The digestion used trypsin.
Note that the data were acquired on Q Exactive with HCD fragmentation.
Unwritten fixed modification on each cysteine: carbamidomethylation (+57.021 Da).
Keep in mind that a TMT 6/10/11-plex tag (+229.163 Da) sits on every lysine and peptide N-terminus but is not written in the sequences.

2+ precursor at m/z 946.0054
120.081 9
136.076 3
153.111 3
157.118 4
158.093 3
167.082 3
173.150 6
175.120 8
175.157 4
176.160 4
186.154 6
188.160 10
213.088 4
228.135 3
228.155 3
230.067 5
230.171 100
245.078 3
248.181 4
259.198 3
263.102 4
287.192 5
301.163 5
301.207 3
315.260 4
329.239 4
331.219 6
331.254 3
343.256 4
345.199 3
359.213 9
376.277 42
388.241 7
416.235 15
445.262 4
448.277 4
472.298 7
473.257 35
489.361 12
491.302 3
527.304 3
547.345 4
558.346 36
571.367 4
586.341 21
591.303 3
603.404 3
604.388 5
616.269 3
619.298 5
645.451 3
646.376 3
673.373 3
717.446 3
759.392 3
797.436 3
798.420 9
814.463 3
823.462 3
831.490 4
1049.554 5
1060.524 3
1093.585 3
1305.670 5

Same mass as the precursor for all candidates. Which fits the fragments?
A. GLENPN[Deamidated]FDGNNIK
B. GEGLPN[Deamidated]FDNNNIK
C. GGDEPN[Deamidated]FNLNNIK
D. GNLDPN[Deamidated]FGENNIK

Option B: GEGLPN[Deamidated]FDNNNIK. The counts of b and y ions that match are 5 for A, 13 for B, 5 for C and 5 for D.

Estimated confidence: fairly confident, 95%
Peak annotations: 120.08 is imm F, 230.17 is whole tag, 259.20 is a1, 287.19 is b1, 376.28 is y1, 388.24 is a2, 416.24 is b2, 445.26 is a3, 473.26 is b3, 489.36 is y2, 558.35 is a4, 586.34 is b4, 603.40 is y3, 717.45 is y4, 798.42 is b6, 814.46 is y5-NH3, 831.49 is y5, 1060.52 is b8, 1093.59 is y7, 1305.67 is y9